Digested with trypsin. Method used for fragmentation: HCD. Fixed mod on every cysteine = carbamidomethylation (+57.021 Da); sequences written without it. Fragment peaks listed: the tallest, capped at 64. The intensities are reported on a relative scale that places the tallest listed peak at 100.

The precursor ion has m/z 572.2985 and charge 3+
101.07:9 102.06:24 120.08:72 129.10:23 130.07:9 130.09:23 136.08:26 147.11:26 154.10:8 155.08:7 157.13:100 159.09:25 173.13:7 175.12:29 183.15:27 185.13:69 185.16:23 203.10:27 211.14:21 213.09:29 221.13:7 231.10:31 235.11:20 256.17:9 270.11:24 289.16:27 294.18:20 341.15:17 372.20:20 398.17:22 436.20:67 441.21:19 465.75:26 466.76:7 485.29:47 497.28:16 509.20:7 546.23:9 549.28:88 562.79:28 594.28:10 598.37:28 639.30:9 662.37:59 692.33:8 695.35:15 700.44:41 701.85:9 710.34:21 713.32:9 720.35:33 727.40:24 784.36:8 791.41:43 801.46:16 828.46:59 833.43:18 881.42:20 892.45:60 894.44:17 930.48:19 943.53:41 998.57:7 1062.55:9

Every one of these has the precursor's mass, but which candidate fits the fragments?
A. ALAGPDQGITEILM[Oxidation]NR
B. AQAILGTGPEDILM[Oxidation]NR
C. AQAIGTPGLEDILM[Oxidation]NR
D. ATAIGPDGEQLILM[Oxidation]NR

The answer is A.

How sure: high
Annotation: 101.07 is imm. Q, 102.06 is imm. E, 157.13 is a2+, 175.12 is y1+, 185.13 is b2+, 256.17 is b3+, 270.11 is internal-GPD, 289.16 is y2+, 341.15 is internal-PDQ, 372.20 is y3-CH4SO+, 398.17 is internal-GPDQ, 436.20 is y3+, 485.29 is y4-CH4SO+, 549.28 is y4+, 598.37 is y5-CH4SO+, 662.37 is y5+, 692.33 is b8-H2O+, 701.85 is y12++, 710.34 is b8+, 727.40 is y6-CH4SO+, 791.41 is y6+, 828.46 is y7-CH4SO+, 892.45 is y7+, 1062.55 is y9+